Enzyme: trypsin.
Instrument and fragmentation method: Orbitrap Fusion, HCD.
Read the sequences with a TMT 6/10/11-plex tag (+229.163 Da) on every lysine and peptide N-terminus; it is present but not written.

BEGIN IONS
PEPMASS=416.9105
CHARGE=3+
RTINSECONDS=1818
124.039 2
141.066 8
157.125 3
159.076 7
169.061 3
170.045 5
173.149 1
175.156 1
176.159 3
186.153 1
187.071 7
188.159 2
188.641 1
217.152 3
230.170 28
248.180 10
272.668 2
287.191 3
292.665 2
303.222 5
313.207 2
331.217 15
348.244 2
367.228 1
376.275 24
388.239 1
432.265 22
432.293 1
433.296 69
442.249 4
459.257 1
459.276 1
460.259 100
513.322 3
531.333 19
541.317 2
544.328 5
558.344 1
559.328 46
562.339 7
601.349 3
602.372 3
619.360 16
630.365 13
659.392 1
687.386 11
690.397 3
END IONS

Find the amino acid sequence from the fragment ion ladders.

Charge 3+ and m/z 416.9105 put the neutral mass of the precursor at 1247.710 Da.

y-ion ladder, read starting at the C-terminus, from H2O plus a proton (19.018):
y1 376.275: +357.257 = K(+229.16)
y2 433.296: +57.021 = G
y3 562.339: +129.043 = E
y4 619.360: +57.021 = G
y5 690.397: +71.037 = A
What is left from the last y ion to MH+: 558.32 = a gap that this step does not resolve

In the b series, reading runs from the N-terminus and begins at a proton (1.007):
b1 331.217: +330.210 = T with the terminal +229.16
b2 460.259: +129.042 = E
b3 559.328: +99.069 = V
b4 630.365: +71.037 = A
b5 687.386: +57.021 = G
The gap from the last b ion to the whole peptide (MH+, less water) is 543.32, which corresponds to a mass that would fit K(+229.16) + W

The peptide TEVAGEGK is the match, with a theoretical mass of 1247.713 Da.

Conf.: near certain
Ion assignments:
376.275 y1
188.641 y1++
433.296 y2
217.152 y2++
562.339 y3
619.360 y4
690.397 y5
331.217 b1
460.259 b2
559.328 b3
630.365 b4
687.386 b5
544.328 y3-H2O
272.668 y3-H2O++
601.349 y4-H2O
442.249 b2-H2O
541.317 b3-H2O
303.222 a1
432.265 a2
531.333 a3
602.372 a4
659.392 a5
159.076 internal GE-CO
169.061 internal GE-H2O
187.071 internal GE
230.170 whole tag